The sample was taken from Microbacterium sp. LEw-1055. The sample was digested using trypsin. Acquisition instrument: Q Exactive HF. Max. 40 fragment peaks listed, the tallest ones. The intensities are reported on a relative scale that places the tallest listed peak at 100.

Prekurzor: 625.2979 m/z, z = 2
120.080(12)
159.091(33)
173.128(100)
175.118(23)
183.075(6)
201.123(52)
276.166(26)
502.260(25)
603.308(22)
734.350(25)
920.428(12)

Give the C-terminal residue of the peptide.
R (arginine).

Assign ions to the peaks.
175.118 y1, 276.166 y2, 502.260 y4, 603.308 y5, 734.350 y6, 920.428 y7, 201.123 b2, 173.128 a2, 159.091 immonium W

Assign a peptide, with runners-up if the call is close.
SLEWMTPETR 99%

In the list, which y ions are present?
y1, y2, y4, y5, y6 and y7.

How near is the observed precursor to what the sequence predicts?
A theoretical m/z of 625.2977 puts the error at +0.3 ppm.

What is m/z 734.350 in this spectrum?
mz=734.350; ion=y6; description=the last 6 residues (MTPETR), charge 1+

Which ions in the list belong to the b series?
b2.